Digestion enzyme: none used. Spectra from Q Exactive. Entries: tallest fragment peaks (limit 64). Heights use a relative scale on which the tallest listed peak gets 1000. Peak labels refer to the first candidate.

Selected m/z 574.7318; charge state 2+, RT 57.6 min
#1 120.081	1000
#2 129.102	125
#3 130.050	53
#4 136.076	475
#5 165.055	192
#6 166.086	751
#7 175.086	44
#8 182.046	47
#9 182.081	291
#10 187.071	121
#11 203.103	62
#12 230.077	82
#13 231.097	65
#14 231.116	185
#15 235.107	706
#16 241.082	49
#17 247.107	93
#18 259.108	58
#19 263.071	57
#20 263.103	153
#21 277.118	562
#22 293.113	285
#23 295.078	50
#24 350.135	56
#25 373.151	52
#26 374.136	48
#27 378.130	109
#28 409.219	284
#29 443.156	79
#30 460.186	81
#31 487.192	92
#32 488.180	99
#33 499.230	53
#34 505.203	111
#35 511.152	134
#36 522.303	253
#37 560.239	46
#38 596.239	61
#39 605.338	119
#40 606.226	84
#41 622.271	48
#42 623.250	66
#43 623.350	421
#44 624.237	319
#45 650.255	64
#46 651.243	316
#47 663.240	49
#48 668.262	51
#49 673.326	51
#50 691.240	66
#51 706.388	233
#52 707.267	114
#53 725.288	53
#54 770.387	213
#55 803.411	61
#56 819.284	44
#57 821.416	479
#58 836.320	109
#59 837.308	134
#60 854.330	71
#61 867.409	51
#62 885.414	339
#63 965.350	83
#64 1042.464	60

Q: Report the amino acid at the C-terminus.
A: That is phenylalanine (F).

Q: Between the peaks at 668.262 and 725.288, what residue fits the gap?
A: The spacing of 57.026 matches glycine (G), whose residue mass is 57.021.

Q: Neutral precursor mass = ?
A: That works out to 1147.449 Da: (m/z − 1.00728) × 2.

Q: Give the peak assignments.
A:
120.081 → imm(F)
136.076 → imm(Y)
166.086 → y1
259.108 → b2-17
277.118 → y2-18
350.135 → internal-YGE
373.151 → b3-18
374.136 → b3-17
487.192 → b4-18
488.180 → b4-17
505.203 → b4
650.255 → b5-18
651.243 → b5-17
668.262 → b5
725.288 → b6
836.320 → b7-18
837.308 → b7-17
854.330 → b7

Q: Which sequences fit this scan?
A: QFDNYGEEF [firm, 99%]
Apparently also in the isolation window: DFDM(+15.99)TLSRF (2+, m/z 574.26): b2 263.103, b3 378.130, y3 409.219, y4 522.303, y5 623.350, y6 770.387, y7 885.414